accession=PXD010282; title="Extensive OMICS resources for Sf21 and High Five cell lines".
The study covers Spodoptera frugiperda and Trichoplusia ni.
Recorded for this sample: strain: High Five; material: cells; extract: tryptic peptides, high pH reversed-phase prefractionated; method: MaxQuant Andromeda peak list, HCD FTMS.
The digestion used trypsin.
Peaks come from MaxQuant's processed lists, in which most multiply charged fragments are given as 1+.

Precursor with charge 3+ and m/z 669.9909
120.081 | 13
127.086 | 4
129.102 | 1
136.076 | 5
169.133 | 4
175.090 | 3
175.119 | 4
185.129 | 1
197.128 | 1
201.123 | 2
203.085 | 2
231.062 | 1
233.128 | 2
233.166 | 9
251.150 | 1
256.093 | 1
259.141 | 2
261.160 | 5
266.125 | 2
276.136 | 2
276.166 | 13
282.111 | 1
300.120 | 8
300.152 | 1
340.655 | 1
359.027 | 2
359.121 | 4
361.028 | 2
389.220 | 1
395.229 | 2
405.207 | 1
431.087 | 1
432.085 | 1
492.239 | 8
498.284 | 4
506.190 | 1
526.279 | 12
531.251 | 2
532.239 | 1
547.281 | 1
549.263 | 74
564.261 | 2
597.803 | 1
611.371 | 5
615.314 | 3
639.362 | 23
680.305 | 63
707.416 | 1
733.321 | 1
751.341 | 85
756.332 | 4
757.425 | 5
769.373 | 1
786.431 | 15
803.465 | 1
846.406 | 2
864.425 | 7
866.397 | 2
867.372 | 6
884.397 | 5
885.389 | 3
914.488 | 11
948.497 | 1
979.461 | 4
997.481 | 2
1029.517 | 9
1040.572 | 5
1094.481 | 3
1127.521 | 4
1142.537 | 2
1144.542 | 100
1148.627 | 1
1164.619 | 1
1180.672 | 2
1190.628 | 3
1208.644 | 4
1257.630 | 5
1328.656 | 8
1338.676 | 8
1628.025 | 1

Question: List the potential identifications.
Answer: FLQHIFQDDIAMGSETR - confident

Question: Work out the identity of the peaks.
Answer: 120.081 is immonium F, 175.090 is int AM-CO, 175.119 is y1, 185.129 is int IA, 203.085 is int AM, 231.062 is int DD, 233.166 is a2, 251.150 is int HI, 259.141 is y2-NH3, 261.160 is b2, 266.125 is int QH, 276.136 is int FQ, 276.166 is y2, 340.655 is y6++, 359.121 is int QDD, 389.220 is b3, 405.207 is y3, 492.239 is y4, 498.284 is a4, 506.190 is int FQDD, 526.279 is b4, 531.251 is y5-H2O, 532.239 is y5-NH3, 549.263 is y5, 564.261 is b9-NH3++, 611.371 is a5, 639.362 is b5, 680.305 is y6, 751.341 is y7, 786.431 is b6, 864.425 is y8, 914.488 is b7, 979.461 is y9, 1029.517 is b8, 1094.481 is y10, 1127.521 is b9-NH3, 1144.542 is b9, 1257.630 is b10, 1328.656 is b11

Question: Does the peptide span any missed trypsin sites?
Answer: No missed sites.

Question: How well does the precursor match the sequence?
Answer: Since the calculated m/z is 669.9913, the error works out to -0.6 ppm.

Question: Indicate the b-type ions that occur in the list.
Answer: b2, b3, b4, b5, b6, b7, b8, b9, b10 and b11.

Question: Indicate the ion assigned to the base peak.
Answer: At m/z 1144.542: b9, corresponding to the first 9 residues (FLQHIFQDD), charge 1+.